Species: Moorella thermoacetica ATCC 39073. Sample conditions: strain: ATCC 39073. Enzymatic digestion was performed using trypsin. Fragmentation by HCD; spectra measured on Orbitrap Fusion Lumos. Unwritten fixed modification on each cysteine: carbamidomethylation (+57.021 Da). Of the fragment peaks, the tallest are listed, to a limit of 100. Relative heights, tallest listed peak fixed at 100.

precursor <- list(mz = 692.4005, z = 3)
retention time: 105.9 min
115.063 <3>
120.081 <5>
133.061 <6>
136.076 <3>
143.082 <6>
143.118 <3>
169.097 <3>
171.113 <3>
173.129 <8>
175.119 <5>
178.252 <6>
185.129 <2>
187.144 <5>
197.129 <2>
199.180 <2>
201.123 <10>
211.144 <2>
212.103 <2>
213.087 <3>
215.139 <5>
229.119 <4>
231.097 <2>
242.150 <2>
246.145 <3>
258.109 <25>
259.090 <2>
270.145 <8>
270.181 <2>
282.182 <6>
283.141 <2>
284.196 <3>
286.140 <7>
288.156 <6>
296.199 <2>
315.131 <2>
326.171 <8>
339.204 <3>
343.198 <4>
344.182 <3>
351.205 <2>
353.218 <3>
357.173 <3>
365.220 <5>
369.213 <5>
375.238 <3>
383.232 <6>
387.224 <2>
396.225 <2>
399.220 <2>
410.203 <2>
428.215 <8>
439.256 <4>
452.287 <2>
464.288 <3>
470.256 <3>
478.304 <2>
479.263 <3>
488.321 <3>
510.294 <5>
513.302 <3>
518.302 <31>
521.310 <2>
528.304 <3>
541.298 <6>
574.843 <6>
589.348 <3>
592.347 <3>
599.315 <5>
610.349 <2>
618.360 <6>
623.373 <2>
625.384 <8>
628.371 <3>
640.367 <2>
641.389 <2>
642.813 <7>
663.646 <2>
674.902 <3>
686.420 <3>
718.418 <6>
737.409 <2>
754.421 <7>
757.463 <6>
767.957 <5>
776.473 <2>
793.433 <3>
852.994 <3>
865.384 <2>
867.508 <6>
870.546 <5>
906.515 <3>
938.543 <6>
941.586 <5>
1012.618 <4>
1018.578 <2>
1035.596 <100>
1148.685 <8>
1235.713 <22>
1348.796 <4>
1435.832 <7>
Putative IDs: {"AADLGLVSISLPALEHLVTR": "99%"}
PTMs: none
Precursor mass error: +0.5 ppm
Intensity explained: 66%
Backbone bonds with an ion: 16 of 19
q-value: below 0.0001
Observed mass: 2074.180 Da
Matched peaks:
1035.60	y9
518.30	y9++
258.11	b3
1235.71	y11
201.12	int. SI
1148.69	y10
625.38	y5
270.15	int. SIS-H2O
173.13	int. SI-CO
428.22	b5
754.42	y6
286.14	int. DLG
1435.83	y13
718.42	y13++
867.51	y7
288.16	int. SIS
541.30	b6
938.54	y8
143.08	b2
282.18	int. LPA
574.84	y10++
618.36	y11++
175.12	y1
767.96	y14++
369.21	int. SLPA
1348.80	y12
229.12	int. DL
169.10	int. PA
479.26	int. EHLV
488.32	y4
143.12	int. LG-CO
513.30	a6
171.11	int. LG
284.20	int. LGL
674.90	y12++
375.24	y3
387.22	int. VSIS
270.18	int. GLV
410.20	b5-H2O
1018.58	y9-NH3
211.14	int. LP
640.37	b7
185.13	int. AL